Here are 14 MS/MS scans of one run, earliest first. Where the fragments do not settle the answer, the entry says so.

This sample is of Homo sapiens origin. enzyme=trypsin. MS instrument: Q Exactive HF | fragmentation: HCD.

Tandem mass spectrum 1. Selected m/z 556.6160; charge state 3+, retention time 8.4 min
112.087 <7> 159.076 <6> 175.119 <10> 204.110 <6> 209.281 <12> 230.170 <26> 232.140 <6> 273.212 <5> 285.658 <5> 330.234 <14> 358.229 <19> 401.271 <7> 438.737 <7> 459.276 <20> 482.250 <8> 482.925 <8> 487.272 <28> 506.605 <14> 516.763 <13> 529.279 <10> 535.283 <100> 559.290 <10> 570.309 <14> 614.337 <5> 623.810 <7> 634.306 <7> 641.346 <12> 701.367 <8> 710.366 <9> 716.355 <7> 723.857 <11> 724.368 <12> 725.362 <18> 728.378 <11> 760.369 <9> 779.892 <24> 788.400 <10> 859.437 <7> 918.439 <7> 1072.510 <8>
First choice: [TMT6plex]-QEM[Oxidation]ASASSSQR[Dimethyl]GR
Conf.: 85%
Other contenders: something unlisted (prob. 15%)
Intensity explained: 61% | Backbone bonds with an ion: 7 of 12 | Neutral mass: 1666.826 Da
Ions assigned:
112.087 <7> [imm. R-NH3] 159.076 <6> [unknown] 175.119 <10> [y(1)] 204.110 <6> [unknown] 209.281 <12> [unknown] 230.170 <26> [intact tag] 232.140 <6> [y(2)] 273.212 <5> [unknown] 285.658 <5> [unknown] 330.234 <14> [a(1)] 358.229 <19> [b(1)] 401.271 <7> [unknown] 438.737 <7> [y(8) 2+] 459.276 <20> [a(2)] 482.250 <8> [y(9) 2+] 482.925 <8> [unknown] 487.272 <28> [b(2)] 506.605 <14> [unknown] 516.763 <13> [unknown] 529.279 <10> [unknown] 535.283 <100> [p-CH4SO 3+] 559.290 <10> [unknown] 570.309 <14> [b(3)-CH4SO] 614.337 <5> [y(5)-NH3] 623.810 <7> [unknown] 634.306 <7> [b(3)] 641.346 <12> [b(4)-CH4SO] 701.367 <8> [y(6)-NH3] 710.366 <9> [unknown] 716.355 <7> [unknown] 723.857 <11> [unknown] 724.368 <12> [unknown] 725.362 <18> [unknown] 728.378 <11> [b(5)-CH4SO] 760.369 <9> [unknown] 779.892 <24> [unknown] 788.400 <10> [y(7)-NH3] 859.437 <7> [y(8)-NH3] 918.439 <7> [unknown] 1072.510 <8> [unknown]

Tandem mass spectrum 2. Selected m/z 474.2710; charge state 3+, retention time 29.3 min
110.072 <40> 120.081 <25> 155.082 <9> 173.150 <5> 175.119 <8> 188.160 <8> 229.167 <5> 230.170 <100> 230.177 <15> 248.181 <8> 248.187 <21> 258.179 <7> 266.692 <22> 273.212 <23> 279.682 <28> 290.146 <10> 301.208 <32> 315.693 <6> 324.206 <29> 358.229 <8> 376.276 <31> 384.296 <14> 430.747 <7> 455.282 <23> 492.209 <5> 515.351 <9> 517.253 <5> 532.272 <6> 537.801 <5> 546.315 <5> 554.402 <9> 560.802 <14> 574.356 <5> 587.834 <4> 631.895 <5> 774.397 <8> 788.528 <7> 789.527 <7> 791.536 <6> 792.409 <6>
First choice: [TMT6plex]-APGFGDN[Deamidated]RK[TMT6plex]
Conf.: 99%
Intensity explained: 56% | Backbone bonds with an ion: 5 of 8 | Neutral mass: 1419.791 Da
Ions assigned:
110.072 <40> [unknown] 120.081 <25> [imm. F] 155.082 <9> [unknown] 173.150 <5> [unknown] 175.119 <8> [unknown] 188.160 <8> [unknown] 229.167 <5> [unknown] 230.170 <100> [intact tag] 230.177 <15> [unknown] 248.181 <8> [unknown] 248.187 <21> [unknown] 258.179 <7> [y(2)-NH3 2+] 266.692 <22> [y(2) 2+] 273.212 <23> [a(1)] 279.682 <28> [unknown] 290.146 <10> [unknown] 301.208 <32> [b(1)] 315.693 <6> [y(3)-NH3 2+] 324.206 <29> [y(3) 2+] 358.229 <8> [unknown] 376.276 <31> [y(1)] 384.296 <14> [unknown] 430.747 <7> [unknown] 455.282 <23> [b(3)] 492.209 <5> [unknown] 515.351 <9> [y(2)-NH3] 517.253 <5> [unknown] 532.272 <6> [unknown] 537.801 <5> [unknown] 546.315 <5> [unknown] 554.402 <9> [unknown] 560.802 <14> [y(8) 2+] 574.356 <5> [unknown] 587.834 <4> [unknown] 631.895 <5> [unknown] 774.397 <8> [b(6)] 788.528 <7> [unknown] 789.527 <7> [unknown] 791.536 <6> [unknown] 792.409 <6> [unknown]

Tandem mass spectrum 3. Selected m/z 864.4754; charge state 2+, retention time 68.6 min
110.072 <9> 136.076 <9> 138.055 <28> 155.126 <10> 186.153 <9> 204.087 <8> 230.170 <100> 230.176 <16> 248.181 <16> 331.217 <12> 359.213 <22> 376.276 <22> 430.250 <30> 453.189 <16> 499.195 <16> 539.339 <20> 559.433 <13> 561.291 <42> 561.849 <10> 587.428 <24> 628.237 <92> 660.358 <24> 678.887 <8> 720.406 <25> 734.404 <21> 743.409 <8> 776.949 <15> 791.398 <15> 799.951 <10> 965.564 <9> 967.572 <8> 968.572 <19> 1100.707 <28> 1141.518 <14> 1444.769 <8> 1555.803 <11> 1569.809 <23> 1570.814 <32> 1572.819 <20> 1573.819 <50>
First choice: no reliable match
Neutral mass: 1726.936 Da

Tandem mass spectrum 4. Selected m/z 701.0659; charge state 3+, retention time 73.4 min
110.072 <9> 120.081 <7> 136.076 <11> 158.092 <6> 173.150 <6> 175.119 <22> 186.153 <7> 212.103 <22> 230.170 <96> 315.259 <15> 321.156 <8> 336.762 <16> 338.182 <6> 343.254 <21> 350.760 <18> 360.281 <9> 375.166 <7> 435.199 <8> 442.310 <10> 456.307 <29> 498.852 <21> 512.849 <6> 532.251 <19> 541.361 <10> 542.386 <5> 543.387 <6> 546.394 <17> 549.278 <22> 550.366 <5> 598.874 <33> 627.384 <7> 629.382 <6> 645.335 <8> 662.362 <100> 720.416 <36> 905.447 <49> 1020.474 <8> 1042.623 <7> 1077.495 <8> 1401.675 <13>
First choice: [TMT6plex]-LK[TMT6plex]PNLGN[Deamidated]GADLPNYR
Conf.: 99%
Intensity explained: 82% | Backbone bonds with an ion: 11 of 14 | Neutral mass: 2100.176 Da
Ions assigned:
110.072 <9> [unknown] 120.081 <7> [unknown] 136.076 <11> [imm. Y] 158.092 <6> [y(1)-NH3] 173.150 <6> [unknown] 175.119 <22> [y(1)] 186.153 <7> [unknown] 212.103 <22> [internal PN] 230.170 <96> [intact tag] 315.259 <15> [a(1)] 321.156 <8> [y(2)-NH3] 336.762 <16> [unknown] 338.182 <6> [y(2)] 343.254 <21> [b(1)] 350.760 <18> [b(2) 2+] 360.281 <9> [unknown] 375.166 <7> [internal PNY] 435.199 <8> [y(3)-NH3] 442.310 <10> [unknown] 456.307 <29> [b(4) 2+] 498.852 <21> [unknown] 512.849 <6> [b(5) 2+] 532.251 <19> [y(4)-NH3] 541.361 <10> [b(6) 2+] 542.386 <5> [unknown] 543.387 <6> [unknown] 546.394 <17> [unknown] 549.278 <22> [y(4)] 550.366 <5> [unknown] 598.874 <33> [b(7) 2+] 627.384 <7> [b(8) 2+] 629.382 <6> [unknown] 645.335 <8> [y(5)-NH3] 662.362 <100> [y(5)] 720.416 <36> [b(10) 2+] 905.447 <49> [y(8)] 1020.474 <8> [y(9)] 1042.623 <7> [unknown] 1077.495 <8> [y(10)] 1401.675 <13> [y(13)]

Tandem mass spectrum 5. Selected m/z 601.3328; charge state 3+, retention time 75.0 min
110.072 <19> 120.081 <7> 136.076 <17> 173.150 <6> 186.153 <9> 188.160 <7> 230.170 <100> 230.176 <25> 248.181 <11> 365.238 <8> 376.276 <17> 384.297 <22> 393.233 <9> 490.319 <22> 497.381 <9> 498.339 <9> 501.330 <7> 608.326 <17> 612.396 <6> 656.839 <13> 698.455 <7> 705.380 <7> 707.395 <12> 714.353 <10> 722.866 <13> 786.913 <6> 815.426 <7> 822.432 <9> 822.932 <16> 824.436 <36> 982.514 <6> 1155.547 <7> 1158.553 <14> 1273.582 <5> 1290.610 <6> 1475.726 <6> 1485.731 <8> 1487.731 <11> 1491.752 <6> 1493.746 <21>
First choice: [TMT6plex]-YSQVLANGLDNK[TMT6plex], carrying a sodium ion in place of a proton (+21.982 Da) at an undetermined site
Conf.: 90%
Neutral mass: 1800.977 Da
Ions assigned:
110.072 <19> [unknown] 120.081 <7> [unknown] 136.076 <17> [imm. Y] 173.150 <6> [unknown] 186.153 <9> [unknown] 188.160 <7> [unknown] 230.170 <100> [intact tag] 230.176 <25> [unknown] 248.181 <11> [unknown] 365.238 <8> [a(1)] 376.276 <17> [y(1)] 384.297 <22> [unknown] 393.233 <9> [b(1)] 490.319 <22> [y(2)] 497.381 <9> [unknown] 498.339 <9> [unknown] 501.330 <7> [unknown] 608.326 <17> [b(3)] 612.396 <6> [unknown] 656.839 <13> [unknown] 698.455 <7> [unknown] 705.380 <7> [y(11) 2+] 707.395 <12> [b(4)] 714.353 <10> [unknown] 722.866 <13> [unknown] 786.913 <6> [unknown] 815.426 <7> [unknown] 822.432 <9> [unknown] 822.932 <16> [unknown] 824.436 <36> [unknown] 982.514 <6> [y(7)] 1155.547 <7> [unknown] 1158.553 <14> [unknown] 1273.582 <5> [unknown] 1290.610 <6> [unknown] 1475.726 <6> [unknown] 1485.731 <8> [unknown] 1487.731 <11> [unknown] 1491.752 <6> [unknown] 1493.746 <21> [unknown]

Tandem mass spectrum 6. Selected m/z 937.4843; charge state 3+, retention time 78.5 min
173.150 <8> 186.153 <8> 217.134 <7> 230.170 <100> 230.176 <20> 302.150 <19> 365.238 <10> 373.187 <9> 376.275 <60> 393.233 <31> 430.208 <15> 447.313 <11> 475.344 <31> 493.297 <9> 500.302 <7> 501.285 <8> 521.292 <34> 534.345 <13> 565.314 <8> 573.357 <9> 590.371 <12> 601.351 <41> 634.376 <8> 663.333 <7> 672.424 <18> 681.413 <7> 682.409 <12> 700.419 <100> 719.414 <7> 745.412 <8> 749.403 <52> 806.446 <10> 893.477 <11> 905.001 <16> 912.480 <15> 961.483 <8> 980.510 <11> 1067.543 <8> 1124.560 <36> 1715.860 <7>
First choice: [TMT6plex]-VGNTVPFGAGAAVGGGGGSSSSSEDVK[TMT6plex] with an M+1 precursor
Conf.: 90%
Intensity explained: 59% | Backbone bonds with an ion: 11 of 26 | Neutral mass: 2809.431 Da (M+1 peak)
Ions assigned:
173.150 <8> [unknown] 186.153 <8> [unknown] 217.134 <7> [unknown] 230.170 <100> [intact tag] 230.176 <20> [unknown] 302.150 <19> [internal PFG] 365.238 <10> [unknown] 373.187 <9> [internal PFGA] 376.275 <60> [y(1)] 393.233 <31> [unknown] 430.208 <15> [internal PFGAG] 447.313 <11> [unknown] 475.344 <31> [y(2)] 493.297 <9> [unknown] 500.302 <7> [b(3)] 501.285 <8> [unknown] 521.292 <34> [unknown] 534.345 <13> [unknown] 565.314 <8> [unknown] 573.357 <9> [a(4)] 590.371 <12> [y(3)] 601.351 <41> [b(4)] 634.376 <8> [unknown] 663.333 <7> [unknown] 672.424 <18> [a(5)] 681.413 <7> [unknown] 682.409 <12> [b(5)-H2O] 700.419 <100> [b(5)] 719.414 <7> [y(4)] 745.412 <8> [unknown] 749.403 <52> [unknown] 806.446 <10> [y(5)] 893.477 <11> [y(6)] 905.001 <16> [unknown] 912.480 <15> [unknown] 961.483 <8> [unknown] 980.510 <11> [y(7)] 1067.543 <8> [y(8)] 1124.560 <36> [unknown] 1715.860 <7> [unknown]

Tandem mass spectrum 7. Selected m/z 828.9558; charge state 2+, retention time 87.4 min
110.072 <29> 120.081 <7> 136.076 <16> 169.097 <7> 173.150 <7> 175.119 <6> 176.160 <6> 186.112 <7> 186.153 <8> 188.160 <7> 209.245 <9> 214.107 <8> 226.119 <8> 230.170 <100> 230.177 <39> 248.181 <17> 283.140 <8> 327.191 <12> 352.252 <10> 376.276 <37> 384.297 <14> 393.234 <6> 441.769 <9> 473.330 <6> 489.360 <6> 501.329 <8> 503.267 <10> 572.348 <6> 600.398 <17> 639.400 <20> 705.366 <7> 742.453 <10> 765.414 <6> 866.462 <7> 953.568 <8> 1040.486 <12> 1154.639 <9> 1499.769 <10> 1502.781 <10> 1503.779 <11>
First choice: no peptide assigned
Neutral mass: 1655.897 Da

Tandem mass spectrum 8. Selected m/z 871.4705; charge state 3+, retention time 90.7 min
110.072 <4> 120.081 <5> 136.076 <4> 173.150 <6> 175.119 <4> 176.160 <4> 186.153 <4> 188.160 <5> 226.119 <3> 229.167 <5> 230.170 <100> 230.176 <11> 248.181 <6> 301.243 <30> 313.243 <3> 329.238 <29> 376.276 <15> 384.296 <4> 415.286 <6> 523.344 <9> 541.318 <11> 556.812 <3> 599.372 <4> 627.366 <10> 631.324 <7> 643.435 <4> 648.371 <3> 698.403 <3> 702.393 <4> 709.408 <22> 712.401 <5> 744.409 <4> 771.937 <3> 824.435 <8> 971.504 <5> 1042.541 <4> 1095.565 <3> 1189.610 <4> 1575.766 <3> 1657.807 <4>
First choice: [TMT6plex]-VPDGK[TMT6plex]PENQFAFN[Deamidated]GEFK[TMT6plex]
Conf.: 99%
Intensity explained: 73% | Backbone bonds with an ion: 11 of 16 | Neutral mass: 2611.390 Da
Ions assigned:
110.072 <4> [unknown] 120.081 <5> [imm. F] 136.076 <4> [unknown] 173.150 <6> [unknown] 175.119 <4> [unknown] 176.160 <4> [unknown] 186.153 <4> [unknown] 188.160 <5> [unknown] 226.119 <3> [unknown] 229.167 <5> [unknown] 230.170 <100> [intact tag] 230.176 <11> [unknown] 248.181 <6> [unknown] 301.243 <30> [a(1)] 313.243 <3> [unknown] 329.238 <29> [b(1)] 376.276 <15> [y(1)] 384.296 <4> [unknown] 415.286 <6> [internal GK[TMT6plex]] 523.344 <9> [y(2)] 541.318 <11> [b(3)] 556.812 <3> [unknown] 599.372 <4> [unknown] 627.366 <10> [internal PDGK[TMT6plex]] 631.324 <7> [unknown] 643.435 <4> [unknown] 648.371 <3> [b(8) 2+] 698.403 <3> [internal K[TMT6plex]PEN] 702.393 <4> [unknown] 709.408 <22> [y(4)] 712.401 <5> [b(9) 2+] 744.409 <4> [unknown] 771.937 <3> [unknown] 824.435 <8> [y(5)] 971.504 <5> [y(6)] 1042.541 <4> [y(7)] 1095.565 <3> [unknown] 1189.610 <4> [y(8)] 1575.766 <3> [unknown] 1657.807 <4> [y(12)]

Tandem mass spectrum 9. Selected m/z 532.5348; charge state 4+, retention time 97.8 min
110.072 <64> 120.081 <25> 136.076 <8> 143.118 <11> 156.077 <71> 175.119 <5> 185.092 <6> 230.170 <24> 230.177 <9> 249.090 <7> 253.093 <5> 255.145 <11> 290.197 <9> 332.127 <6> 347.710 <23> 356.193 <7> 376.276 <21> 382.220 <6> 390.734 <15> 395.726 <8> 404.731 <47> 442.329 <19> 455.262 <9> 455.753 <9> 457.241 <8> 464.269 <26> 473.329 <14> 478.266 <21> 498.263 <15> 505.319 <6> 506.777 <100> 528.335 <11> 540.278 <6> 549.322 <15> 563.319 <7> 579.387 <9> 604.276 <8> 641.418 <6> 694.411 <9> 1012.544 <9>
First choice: [TMT6plex]-VIHDNFGIVEGLM[Oxidation]TTVH
Conf.: 99%
Intensity explained: 74% | Backbone bonds with an ion: 12 of 16 | Neutral mass: 2126.110 Da
Ions assigned:
110.072 <64> [imm. H] 120.081 <25> [imm. F] 136.076 <8> [unknown] 143.118 <11> [unknown] 156.077 <71> [y(1)] 175.119 <5> [unknown] 185.092 <6> [unknown] 230.170 <24> [intact tag] 230.177 <9> [unknown] 249.090 <7> [internal M[Oxidation]T] 253.093 <5> [internal HD] 255.145 <11> [y(2)] 290.197 <9> [b(3) 2+] 332.127 <6> [unknown] 347.710 <23> [b(4) 2+] 356.193 <7> [y(3)] 376.276 <21> [unknown] 382.220 <6> [unknown] 390.734 <15> [unknown] 395.726 <8> [b(5)-H2O 2+] 404.731 <47> [b(5) 2+] 442.329 <19> [b(2)] 455.262 <9> [unknown] 455.753 <9> [unknown] 457.241 <8> [y(4)] 464.269 <26> [unknown] 473.329 <14> [unknown] 478.266 <21> [b(6) 2+] 498.263 <15> [b(7)-NH3 2+] 505.319 <6> [unknown] 506.777 <100> [b(7) 2+] 528.335 <11> [unknown] 540.278 <6> [y(5)-CH4SO] 549.322 <15> [unknown] 563.319 <7> [b(8) 2+] 579.387 <9> [b(3)] 604.276 <8> [y(5)] 641.418 <6> [unknown] 694.411 <9> [b(4)] 1012.544 <9> [b(7)]

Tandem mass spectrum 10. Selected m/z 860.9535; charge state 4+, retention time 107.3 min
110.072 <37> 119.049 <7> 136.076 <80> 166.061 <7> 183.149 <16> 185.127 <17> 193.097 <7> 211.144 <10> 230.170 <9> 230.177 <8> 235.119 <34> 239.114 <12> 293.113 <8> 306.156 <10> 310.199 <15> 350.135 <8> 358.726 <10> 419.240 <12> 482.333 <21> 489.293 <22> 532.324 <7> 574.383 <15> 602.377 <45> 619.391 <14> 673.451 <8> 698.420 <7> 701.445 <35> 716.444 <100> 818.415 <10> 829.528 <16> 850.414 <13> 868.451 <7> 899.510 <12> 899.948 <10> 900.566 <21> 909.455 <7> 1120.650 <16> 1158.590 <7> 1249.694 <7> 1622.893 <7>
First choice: no reliable match
Neutral mass: 3439.785 Da

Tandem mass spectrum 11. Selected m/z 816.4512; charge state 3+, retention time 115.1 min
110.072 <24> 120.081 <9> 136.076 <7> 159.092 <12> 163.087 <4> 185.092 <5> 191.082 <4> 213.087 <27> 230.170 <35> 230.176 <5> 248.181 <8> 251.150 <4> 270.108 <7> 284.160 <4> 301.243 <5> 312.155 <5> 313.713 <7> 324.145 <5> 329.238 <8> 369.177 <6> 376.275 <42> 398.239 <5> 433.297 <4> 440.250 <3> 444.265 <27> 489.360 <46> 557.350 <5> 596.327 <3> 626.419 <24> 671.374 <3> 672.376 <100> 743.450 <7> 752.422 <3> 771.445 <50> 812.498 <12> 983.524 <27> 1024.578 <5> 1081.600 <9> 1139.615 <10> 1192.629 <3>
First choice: [TMT6plex]-VDIDVPDVGVQGPDWHLK[TMT6plex]
Conf.: 99%
Intensity explained: 91% | Backbone bonds with an ion: 13 of 17 | Neutral mass: 2446.332 Da
Ions assigned:
110.072 <24> [imm. H] 120.081 <9> [unknown] 136.076 <7> [unknown] 159.092 <12> [imm. W] 163.087 <4> [unknown] 185.092 <5> [internal PD-CO] 191.082 <4> [unknown] 213.087 <27> [internal PD] 230.170 <35> [intact tag] 230.176 <5> [unknown] 248.181 <8> [unknown] 251.150 <4> [internal HL] 270.108 <7> [internal GPD] 284.160 <4> [unknown] 301.243 <5> [a(1)] 312.155 <5> [internal DVP] 313.713 <7> [y(3) 2+] 324.145 <5> [internal WH] 329.238 <8> [b(1)] 369.177 <6> [internal PDVG] 376.275 <42> [y(1)] 398.239 <5> [y(4)-NH3 2+] 433.297 <4> [unknown] 440.250 <3> [unknown] 444.265 <27> [b(2)] 489.360 <46> [y(2)] 557.350 <5> [b(3)] 596.327 <3> [y(8)-H2O 2+] 626.419 <24> [y(3)] 671.374 <3> [unknown] 672.376 <100> [b(4)] 743.450 <7> [a(5)] 752.422 <3> [unknown] 771.445 <50> [b(5)] 812.498 <12> [y(4)] 983.524 <27> [b(7)] 1024.578 <5> [y(6)] 1081.600 <9> [y(7)] 1139.615 <10> [b(9)] 1192.629 <3> [y(8)-NH3]

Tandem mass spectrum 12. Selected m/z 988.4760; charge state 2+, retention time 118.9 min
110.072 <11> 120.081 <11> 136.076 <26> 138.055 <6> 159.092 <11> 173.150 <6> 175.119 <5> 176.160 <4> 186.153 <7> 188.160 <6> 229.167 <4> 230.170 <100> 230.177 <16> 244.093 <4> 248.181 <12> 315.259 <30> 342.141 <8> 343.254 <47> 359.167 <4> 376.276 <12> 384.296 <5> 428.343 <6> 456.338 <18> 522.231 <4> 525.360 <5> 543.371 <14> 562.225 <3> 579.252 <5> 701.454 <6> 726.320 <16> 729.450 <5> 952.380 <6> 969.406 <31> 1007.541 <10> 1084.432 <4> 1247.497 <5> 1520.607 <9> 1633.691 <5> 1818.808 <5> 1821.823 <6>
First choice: [TMT6plex]-LISWYDNEFGYSN[Ammonia-loss]R
Conf.: 75%
Other contenders: something unlisted (prob. 25%)
Neutral mass: 1974.937 Da
Ions assigned:
110.072 <11> [unknown] 120.081 <11> [imm. F] 136.076 <26> [imm. Y] 138.055 <6> [unknown] 159.092 <11> [imm. W] 173.150 <6> [unknown] 175.119 <5> [y(1)] 176.160 <4> [unknown] 186.153 <7> [unknown] 188.160 <6> [unknown] 229.167 <4> [unknown] 230.170 <100> [intact tag] 230.177 <16> [unknown] 244.093 <4> [internal NE] 248.181 <12> [unknown] 315.259 <30> [a(1)] 342.141 <8> [y(3)-NH3] 343.254 <47> [b(1)] 359.167 <4> [y(3)] 376.276 <12> [unknown] 384.296 <5> [unknown] 428.343 <6> [a(2)] 456.338 <18> [b(2)] 522.231 <4> [y(4)] 525.360 <5> [b(3)-H2O] 543.371 <14> [b(3)] 562.225 <3> [y(5)-NH3] 579.252 <5> [y(5)] 701.454 <6> [a(4)] 726.320 <16> [y(6)] 729.450 <5> [b(4)] 952.380 <6> [y(8)-NH3] 969.406 <31> [y(8)] 1007.541 <10> [b(6)] 1084.432 <4> [y(9)] 1247.497 <5> [y(10)] 1520.607 <9> [y(12)] 1633.691 <5> [y(13)] 1818.808 <5> [unknown] 1821.823 <6> [unknown]

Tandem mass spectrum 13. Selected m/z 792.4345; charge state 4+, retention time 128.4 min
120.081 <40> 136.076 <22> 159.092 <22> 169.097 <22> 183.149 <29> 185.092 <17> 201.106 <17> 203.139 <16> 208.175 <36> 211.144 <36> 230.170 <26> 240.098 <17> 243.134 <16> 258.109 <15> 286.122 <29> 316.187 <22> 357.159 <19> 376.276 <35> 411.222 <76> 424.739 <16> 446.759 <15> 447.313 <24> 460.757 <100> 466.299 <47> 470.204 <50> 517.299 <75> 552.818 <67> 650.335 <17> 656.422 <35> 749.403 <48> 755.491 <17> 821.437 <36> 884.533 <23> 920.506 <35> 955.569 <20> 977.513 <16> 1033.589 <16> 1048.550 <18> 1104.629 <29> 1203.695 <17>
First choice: [TMT6plex]-HVPEEVLAVLEQEPIILPAWDPMGALA
Conf.: 90%
Intensity explained: 65% | Backbone bonds with an ion: 7 of 26 | Neutral mass: 3165.709 Da
Ions assigned:
120.081 <40> [unknown] 136.076 <22> [unknown] 159.092 <22> [imm. W] 169.097 <22> [internal PA] 183.149 <29> [internal PI-CO] 185.092 <17> [unknown] 201.106 <17> [unknown] 203.139 <16> [y(2)] 208.175 <36> [unknown] 211.144 <36> [internal PI] 230.170 <26> [intact tag] 240.098 <17> [internal EQ-H2O] 243.134 <16> [internal LE] 258.109 <15> [internal EQ] 286.122 <29> [internal PMG] 316.187 <22> [unknown] 357.159 <19> [internal PMGA] 376.276 <35> [unknown] 411.222 <76> [b(5) 2+] 424.739 <16> [unknown] 446.759 <15> [unknown] 447.313 <24> [unknown] 460.757 <100> [b(6) 2+] 466.299 <47> [b(2)] 470.204 <50> [internal PAWD] 517.299 <75> [b(7) 2+] 552.818 <67> [b(8) 2+] 650.335 <17> [unknown] 656.422 <35> [unknown] 749.403 <48> [unknown] 755.491 <17> [unknown] 821.437 <36> [b(5)] 884.533 <23> [unknown] 920.506 <35> [b(6)] 955.569 <20> [unknown] 977.513 <16> [unknown] 1033.589 <16> [b(7)] 1048.550 <18> [unknown] 1104.629 <29> [b(8)] 1203.695 <17> [b(9)]

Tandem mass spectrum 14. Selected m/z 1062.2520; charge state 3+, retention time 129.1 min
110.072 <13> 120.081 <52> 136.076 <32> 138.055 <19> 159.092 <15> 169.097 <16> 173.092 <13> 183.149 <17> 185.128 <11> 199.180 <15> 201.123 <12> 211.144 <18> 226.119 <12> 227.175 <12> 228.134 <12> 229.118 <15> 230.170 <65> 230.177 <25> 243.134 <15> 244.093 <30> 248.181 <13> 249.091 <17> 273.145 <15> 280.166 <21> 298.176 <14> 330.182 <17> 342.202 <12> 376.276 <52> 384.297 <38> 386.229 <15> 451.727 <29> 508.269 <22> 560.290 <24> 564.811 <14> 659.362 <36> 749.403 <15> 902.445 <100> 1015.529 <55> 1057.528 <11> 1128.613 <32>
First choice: [TMT6plex]-SENVQDLLLLDVAPLSLGLETAGGVM[Oxidation]TAL
Conf.: 55%
Other contenders: something unlisted (prob. 45%)
Neutral mass: 3183.734 Da
Ions assigned:
110.072 <13> [unknown] 120.081 <52> [unknown] 136.076 <32> [unknown] 138.055 <19> [unknown] 159.092 <15> [unknown] 169.097 <16> [unknown] 173.092 <13> [unknown] 183.149 <17> [unknown] 185.128 <11> [y(2)-H2O] 199.180 <15> [unknown] 201.123 <12> [unknown] 211.144 <18> [unknown] 226.119 <12> [unknown] 227.175 <12> [unknown] 228.134 <12> [unknown] 229.118 <15> [unknown] 230.170 <65> [intact tag] 230.177 <25> [unknown] 243.134 <15> [unknown] 244.093 <30> [unknown] 248.181 <13> [unknown] 249.091 <17> [unknown] 273.145 <15> [unknown] 280.166 <21> [internal PLS-H2O] 298.176 <14> [internal PLS] 330.182 <17> [unknown] 342.202 <12> [internal DLL] 376.276 <52> [unknown] 384.297 <38> [unknown] 386.229 <15> [unknown] 451.727 <29> [unknown] 508.269 <22> [unknown] 560.290 <24> [b(3)] 564.811 <14> [unknown] 659.362 <36> [b(4)] 749.403 <15> [unknown] 902.445 <100> [b(6)] 1015.529 <55> [b(7)] 1057.528 <11> [unknown] 1128.613 <32> [b(8)]